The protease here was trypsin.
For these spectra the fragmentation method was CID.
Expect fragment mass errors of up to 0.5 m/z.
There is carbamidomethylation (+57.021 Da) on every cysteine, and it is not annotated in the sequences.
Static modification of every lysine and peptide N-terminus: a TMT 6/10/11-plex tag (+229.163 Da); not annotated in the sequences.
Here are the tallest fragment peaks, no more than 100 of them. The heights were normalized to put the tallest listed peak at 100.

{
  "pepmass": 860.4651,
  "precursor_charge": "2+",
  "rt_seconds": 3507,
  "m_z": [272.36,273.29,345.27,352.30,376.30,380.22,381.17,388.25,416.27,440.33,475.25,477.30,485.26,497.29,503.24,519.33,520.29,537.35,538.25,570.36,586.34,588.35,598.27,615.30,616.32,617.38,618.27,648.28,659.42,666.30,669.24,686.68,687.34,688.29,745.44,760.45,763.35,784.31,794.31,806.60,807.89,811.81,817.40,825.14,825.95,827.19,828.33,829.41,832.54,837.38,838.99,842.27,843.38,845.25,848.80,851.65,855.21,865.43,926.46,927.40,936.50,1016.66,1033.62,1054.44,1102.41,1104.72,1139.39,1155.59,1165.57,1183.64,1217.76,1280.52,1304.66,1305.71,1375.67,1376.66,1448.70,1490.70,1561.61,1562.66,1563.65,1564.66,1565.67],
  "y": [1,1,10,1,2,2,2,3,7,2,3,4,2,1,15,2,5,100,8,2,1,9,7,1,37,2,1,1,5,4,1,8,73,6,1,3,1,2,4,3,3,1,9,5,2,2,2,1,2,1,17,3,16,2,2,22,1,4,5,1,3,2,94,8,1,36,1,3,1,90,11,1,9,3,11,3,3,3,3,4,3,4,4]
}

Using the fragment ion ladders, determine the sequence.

The precursor ion (m/z 860.4651, charge 2+) has a neutral mass of 1718.916 Da.

y ladder from the C-terminus, baseline water + proton = 19.018:
y 440.33: +421.31 = unidentified residues
y 537.35: +97.02 = P
y 666.30: +128.95 = E
y 794.31: +128.01 = Q
y 865.43: +71.12 = A
y 936.50: +71.07 = A
y 1033.62: +97.12 = P
y 1104.72: +71.10 = A
y 1217.76: +113.04 = L/I
y 1304.66: +86.90 = S
y 1375.67: +71.01 = A
Step from the final y ion to the whole peptide (MH+): 344.25 = D with the terminal +229.16

Reading from the N-terminal end, the b series starts at a proton (1.007):
b1 345.27: +344.26 = D with the terminal +229.16
b2 416.27: +71.00 = A
b3 503.24: +86.97 = S
b4 616.32: +113.08 = L/I
b5 687.34: +71.02 = A
b6 784.31: +96.97 = P
b8 926.46: +142.15 = tentatively A + A
b9 1054.44: +127.98 = Q
b10 1183.64: +129.20 = E
b 1448.70: +265.06 = possibly H + Q
The last b ion falls 253.21 short of MH+ minus water, which corresponds to possibly P + R

Across the two ladders, b 1448.70 to the complement of y 440.33: 168.10 = possibly A + P

So far the sequence reads DASLAPAAQEP(168.10 Da)(253.21 Da), with masses in place of the unread parts. Mass does not tell L from I, so L stands for either.

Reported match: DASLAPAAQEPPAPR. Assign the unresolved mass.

168.10 = PA (calculated 168.090)
253.21 = PR (calculated 253.154)
The peptide's calculated mass is 1718.915 Da.

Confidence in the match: 99%
Interpreted peaks: y4 = 440.33, y5 = 537.35, y6 = 666.30, y7 = 794.31, y8 = 865.43, y9 = 936.50, y10 = 1033.62, y11 = 1104.72, y12 = 1217.76, y13 = 1304.66, y14 = 1375.67, b1 = 345.27, b2 = 416.27, b3 = 503.24, b4 = 616.32, b5 = 687.34, b6 = 784.31, b8 = 926.46, b9 = 1054.44, b10 = 1183.64, b13 = 1448.70, y5-H2O = 519.33, y5-NH3 = 520.29, b3-H2O = 485.26, b4-H2O = 598.27, a2 = 388.25, a3 = 475.25, a4 = 588.35, a5 = 659.42, a10 = 1155.59, p-H2O^2+ = 851.65, y5 isotope = 538.25, b4 isotope = 617.38, b5 isotope = 688.29, b8 isotope = 927.40, y13 isotope = 1305.71, y14 isotope = 1376.66